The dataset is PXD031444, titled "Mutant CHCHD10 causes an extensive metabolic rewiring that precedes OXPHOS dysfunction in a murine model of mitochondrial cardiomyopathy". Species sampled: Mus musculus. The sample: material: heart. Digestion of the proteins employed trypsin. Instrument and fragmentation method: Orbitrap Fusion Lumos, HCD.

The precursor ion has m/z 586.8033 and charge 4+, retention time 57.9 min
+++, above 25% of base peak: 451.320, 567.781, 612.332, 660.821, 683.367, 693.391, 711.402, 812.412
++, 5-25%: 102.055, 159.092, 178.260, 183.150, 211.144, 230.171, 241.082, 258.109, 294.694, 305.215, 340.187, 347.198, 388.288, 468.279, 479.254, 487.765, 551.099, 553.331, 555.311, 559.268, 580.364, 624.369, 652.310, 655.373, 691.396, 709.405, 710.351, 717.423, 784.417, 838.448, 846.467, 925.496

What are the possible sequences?
[+304.2071]-YSGAELVWC[+57.0215]QEEHK[+304.2071]
Conf.: secure, 99%
Lower-ranked matches: none found

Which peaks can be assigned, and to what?
451.320 is y1 | 294.694 is y2^2 | 717.423 is y3 | 846.467 is y4 | 487.765 is y5^2 | 567.781 is y6^2 | 660.821 is y7^2 | 710.351 is y8^2 | 468.279 is b1 | 555.311 is b2 | 612.332 is b3 | 683.367 is b4 | 812.412 is b5 | 925.496 is b6 | 479.254 is y5-17^2 | 559.268 is y6-17^2 | 652.310 is y7-17^2 | 655.373 is a4 | 784.417 is a5 | 258.109 is internal QE | 102.055 is imm. E | 159.092 is imm. W | 305.215 is whole tag

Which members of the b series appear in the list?
b1, b2, b3, b4, b5 and b6.

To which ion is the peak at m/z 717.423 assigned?
mz=717.423; ion=y3; description=the last 3 residues (EHK), charge 1+

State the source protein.
2-oxoglutarate dehydrogenase-like, mitochondrial (Ogdhl, E9Q7L0), residues 953 to 966.